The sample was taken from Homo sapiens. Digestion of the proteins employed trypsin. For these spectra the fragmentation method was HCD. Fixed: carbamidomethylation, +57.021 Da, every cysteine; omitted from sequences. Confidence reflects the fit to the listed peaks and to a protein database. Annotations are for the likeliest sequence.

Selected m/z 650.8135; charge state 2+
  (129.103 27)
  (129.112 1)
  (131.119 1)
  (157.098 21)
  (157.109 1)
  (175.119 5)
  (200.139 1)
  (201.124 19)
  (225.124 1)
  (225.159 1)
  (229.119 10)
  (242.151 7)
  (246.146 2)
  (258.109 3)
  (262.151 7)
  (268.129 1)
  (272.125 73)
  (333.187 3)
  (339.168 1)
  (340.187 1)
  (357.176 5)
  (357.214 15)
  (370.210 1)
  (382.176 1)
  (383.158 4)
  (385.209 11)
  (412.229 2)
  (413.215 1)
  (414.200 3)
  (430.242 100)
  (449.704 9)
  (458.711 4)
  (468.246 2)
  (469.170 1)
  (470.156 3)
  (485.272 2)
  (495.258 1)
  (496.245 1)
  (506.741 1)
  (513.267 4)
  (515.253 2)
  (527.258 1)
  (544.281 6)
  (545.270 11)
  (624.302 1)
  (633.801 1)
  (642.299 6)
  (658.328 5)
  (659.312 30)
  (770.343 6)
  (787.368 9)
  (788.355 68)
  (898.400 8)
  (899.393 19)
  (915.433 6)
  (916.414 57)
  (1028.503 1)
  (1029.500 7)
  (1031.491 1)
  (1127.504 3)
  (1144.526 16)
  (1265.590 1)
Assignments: a2 129.103 | immonium R 129.112 | b2 157.098 | y1-H2O 157.109 | y1 175.119 | int DL-CO 201.124 | int DL 229.119 | int LQ 242.151 | int QE 258.109 | y2 262.151 | b3 272.125 | y3 333.187 | int DLQ 357.176 | a4 357.214 | b4 385.209 | y4-H2O 412.229 | y4-NH3 413.215 | y4 430.242 | y8-H2O²⁺ 449.704 | y8²⁺ 458.711 | a5 485.272 | b5-H2O 495.258 | b5-NH3 496.245 | y9-NH3²⁺ 506.741 | b5 513.267 | y9²⁺ 515.253 | y5-H2O 527.258 | y5 545.270 | b6-H2O 624.302 | y6 659.312 | y7-H2O 770.343 | y7 788.355 | y8-H2O 898.400 | y8-NH3 899.393 | y8 916.414 | y9 1029.500 | y10-NH3 1127.504 | y10 1144.526
Best hit: GVDLQENN(+0.98)PASR
Probability: 60%
Alternative assignments: GVDLQEN(+0.98)NPASR [35%]
Too few site-determining ions to place the modification firmly.
Protein: Ras-related protein Rab-5C (RAB5C, P51148)
Organism: Homo sapiens
Measured neutral mass: 1299.612 Da